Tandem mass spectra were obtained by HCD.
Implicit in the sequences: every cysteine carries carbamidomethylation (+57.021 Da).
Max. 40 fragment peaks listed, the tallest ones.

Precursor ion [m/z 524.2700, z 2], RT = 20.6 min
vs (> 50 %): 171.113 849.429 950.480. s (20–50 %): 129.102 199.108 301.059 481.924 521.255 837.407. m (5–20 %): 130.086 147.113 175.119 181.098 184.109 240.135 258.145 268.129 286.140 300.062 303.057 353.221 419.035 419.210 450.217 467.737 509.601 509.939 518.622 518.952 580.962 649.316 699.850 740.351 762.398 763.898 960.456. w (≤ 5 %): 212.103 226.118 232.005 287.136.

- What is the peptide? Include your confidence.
  * PTSLQASSEK 99%

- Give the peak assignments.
  849.429 (y8), 950.480 (y9), 171.113 (a2), 129.102 (y1-H2O), 521.255 (y5), 199.108 (b2), 649.316 (y6), 147.113 (y1), 268.129 (b3-H2O), 762.398 (y7), 450.217 (y4), 286.140 (b3), 258.145 (a3), 181.098 (b2-H2O), 130.086 (y1-NH3), 287.136 (int QAS)

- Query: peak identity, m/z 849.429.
  That peak, m/z 849.429, is y8: the last 8 residues (SLQASSEK), charge 1+.

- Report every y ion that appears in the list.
  y1, y4, y5, y6, y7, y8 and y9.